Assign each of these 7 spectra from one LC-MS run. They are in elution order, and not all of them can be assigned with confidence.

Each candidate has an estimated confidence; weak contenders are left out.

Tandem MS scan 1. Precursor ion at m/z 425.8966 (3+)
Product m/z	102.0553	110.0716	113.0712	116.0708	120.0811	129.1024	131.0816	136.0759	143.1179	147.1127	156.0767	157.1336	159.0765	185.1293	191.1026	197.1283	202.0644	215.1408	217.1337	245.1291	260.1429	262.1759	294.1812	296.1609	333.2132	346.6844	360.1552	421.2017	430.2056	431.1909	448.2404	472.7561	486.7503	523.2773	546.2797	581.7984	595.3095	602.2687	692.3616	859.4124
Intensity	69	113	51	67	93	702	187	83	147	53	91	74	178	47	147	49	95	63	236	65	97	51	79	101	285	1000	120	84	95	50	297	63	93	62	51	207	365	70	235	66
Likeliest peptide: IADRMQKEITA [90%]
Precursor mass error: +2.1 ppm
Ion assignments:
102.0553 E immonium
157.1336 a2
185.1293 b2
191.1026 y2
486.7503 b8^2+
546.2797 y9^2+
581.7984 y10^2+

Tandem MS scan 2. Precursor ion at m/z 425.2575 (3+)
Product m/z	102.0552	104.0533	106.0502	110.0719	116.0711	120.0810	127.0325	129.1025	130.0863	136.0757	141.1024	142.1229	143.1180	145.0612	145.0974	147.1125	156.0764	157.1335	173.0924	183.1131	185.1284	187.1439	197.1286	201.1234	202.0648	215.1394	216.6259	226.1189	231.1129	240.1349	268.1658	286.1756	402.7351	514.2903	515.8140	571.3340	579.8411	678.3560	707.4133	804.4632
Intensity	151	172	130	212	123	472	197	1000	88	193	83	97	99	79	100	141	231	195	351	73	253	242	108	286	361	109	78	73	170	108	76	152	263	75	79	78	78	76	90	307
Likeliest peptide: ITALAPSTMKIK [90%]
Precursor mass error: +2.5 ppm
Ion assignments:
104.0533 M immonium
129.1025 y1-H2O
130.0863 y1-NH3
147.1125 y1
187.1439 a2
197.1286 b2-H2O
215.1394 b2
268.1658 b3-H2O
286.1756 b3
402.7351 y7^2+
707.4133 y6
804.4632 y7

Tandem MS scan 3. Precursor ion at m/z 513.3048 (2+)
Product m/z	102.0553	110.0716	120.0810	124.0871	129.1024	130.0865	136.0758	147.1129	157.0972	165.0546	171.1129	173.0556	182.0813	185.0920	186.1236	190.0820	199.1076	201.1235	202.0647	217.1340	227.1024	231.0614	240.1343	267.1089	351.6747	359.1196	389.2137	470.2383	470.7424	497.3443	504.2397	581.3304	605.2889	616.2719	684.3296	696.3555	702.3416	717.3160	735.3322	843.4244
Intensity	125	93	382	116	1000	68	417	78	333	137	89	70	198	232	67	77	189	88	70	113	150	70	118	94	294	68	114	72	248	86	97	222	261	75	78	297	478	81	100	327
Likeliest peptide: VGKVIPELNG [45%]
Ion assignments:
102.0553 E immonium
129.1024 a2
157.0972 b2
173.0556 y2-NH3
190.0820 y2
497.3443 b5

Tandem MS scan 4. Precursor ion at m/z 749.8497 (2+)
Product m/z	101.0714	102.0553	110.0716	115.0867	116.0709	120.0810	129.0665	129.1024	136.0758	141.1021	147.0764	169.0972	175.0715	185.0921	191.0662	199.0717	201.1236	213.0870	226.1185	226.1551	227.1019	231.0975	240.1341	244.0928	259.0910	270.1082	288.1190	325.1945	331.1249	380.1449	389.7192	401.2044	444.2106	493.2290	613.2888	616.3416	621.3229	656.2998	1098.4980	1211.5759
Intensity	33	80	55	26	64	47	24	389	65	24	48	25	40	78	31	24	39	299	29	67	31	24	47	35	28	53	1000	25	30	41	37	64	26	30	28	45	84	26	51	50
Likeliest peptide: SSSSLEKSYELPDG [90%]
Precursor mass error: +0.9 ppm
Ion assignments:
102.0553 E immonium
136.0758 Y immonium
147.0764 a2
175.0715 b2
185.0921 internal PD-CO
191.0662 y2
201.1236 internal SL
213.0870 internal PD
244.0928 b3-H2O
270.1082 y3-H2O
288.1190 y3
331.1249 b4-H2O
380.1449 internal SYE
401.2044 y4
444.2106 b5-H2O
493.2290 internal SYEL
1098.4980 b10
1211.5759 b11

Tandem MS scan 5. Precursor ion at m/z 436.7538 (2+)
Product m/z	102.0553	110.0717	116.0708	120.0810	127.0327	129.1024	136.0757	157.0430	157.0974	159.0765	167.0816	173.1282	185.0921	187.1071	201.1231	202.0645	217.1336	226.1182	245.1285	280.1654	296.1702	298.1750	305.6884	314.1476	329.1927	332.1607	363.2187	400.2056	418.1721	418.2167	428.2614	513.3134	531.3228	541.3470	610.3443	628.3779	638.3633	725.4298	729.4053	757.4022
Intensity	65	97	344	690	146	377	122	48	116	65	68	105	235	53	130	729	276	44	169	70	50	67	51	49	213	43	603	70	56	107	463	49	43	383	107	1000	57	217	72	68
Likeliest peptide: FPSIVGRP [98%]
Precursor mass error: +1.7 ppm
Ion assignments:
116.0708 y1
120.0810 F immonium
129.1024 internal VG-CO
157.0974 internal VG
167.0816 internal PS-H2O
173.1282 internal SI-CO
185.0921 internal PS
201.1231 internal SI
217.1336 a2
245.1285 b2
280.1654 internal PSI-H2O
298.1750 internal PSI
305.6884 y6-H2O^2+
314.1476 b3-H2O
329.1927 y3
332.1607 b3
363.2187 y7^2+
428.2614 y4
541.3470 y5
628.3779 y6
725.4298 y7

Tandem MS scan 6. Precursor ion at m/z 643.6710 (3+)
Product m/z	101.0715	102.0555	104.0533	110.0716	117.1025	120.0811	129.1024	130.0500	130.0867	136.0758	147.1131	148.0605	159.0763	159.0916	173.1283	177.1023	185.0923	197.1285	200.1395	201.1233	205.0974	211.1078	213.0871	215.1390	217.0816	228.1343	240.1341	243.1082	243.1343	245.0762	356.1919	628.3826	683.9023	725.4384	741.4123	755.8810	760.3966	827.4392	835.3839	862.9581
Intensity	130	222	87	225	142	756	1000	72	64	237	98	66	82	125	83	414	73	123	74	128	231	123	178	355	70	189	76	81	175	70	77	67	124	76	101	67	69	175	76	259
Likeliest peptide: GFAGDDAPRAVFPSIVGRP [90%]
Precursor mass error: +0.4 ppm
Ion assignments:
120.0811 F immonium
177.1023 a2
205.0974 b2
628.3826 y6
683.9023 y13^2+
725.4384 y7
741.4123 y14^2+
827.4392 y16^2+
862.9581 y17^2+

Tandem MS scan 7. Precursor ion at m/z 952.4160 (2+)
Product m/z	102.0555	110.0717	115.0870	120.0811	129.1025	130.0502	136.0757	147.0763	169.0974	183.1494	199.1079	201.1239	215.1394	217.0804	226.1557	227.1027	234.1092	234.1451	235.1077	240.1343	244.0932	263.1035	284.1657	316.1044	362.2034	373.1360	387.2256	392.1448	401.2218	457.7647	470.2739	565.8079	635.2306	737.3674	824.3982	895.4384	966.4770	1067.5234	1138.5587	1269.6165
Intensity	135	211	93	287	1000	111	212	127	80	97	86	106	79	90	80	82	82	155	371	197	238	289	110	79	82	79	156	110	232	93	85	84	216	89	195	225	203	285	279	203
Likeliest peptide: DFENEMATAASSSSLEKS [99%]
Precursor mass error: +1.1 ppm
Ion assignments:
102.0555 E immonium
120.0811 F immonium
201.1239 internal SL
234.1451 y2
235.1077 a2
244.0932 internal EN
263.1035 b2
373.1360 internal ENE
392.1448 b3
635.2306 b5
737.3674 y7
824.3982 y8
895.4384 y9
966.4770 y10
1067.5234 y11
1138.5587 y12

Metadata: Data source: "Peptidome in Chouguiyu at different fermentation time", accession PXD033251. Sample organism: Siniperca chuatsi. The study profiles the peptidome of Chouguiyu, a traditional fermented mandarin fish, after 0, 4 and 8 days of fermentation, with three samples per time point. It aims to identify ACE inhibitory peptides, their precursor proteins, and the microbes whose proteases may form them. Sample details: material: fermented fish (Chouguiyu); treatment: spontaneous fermentation; time: 8 days fermentation; extract: peptide extract (0.01 M HCl, ethanol deproteinised). The workflow contained no protease digestion step. Fragmentation was carried out by HCD, with Q Exactive HF as the instrument.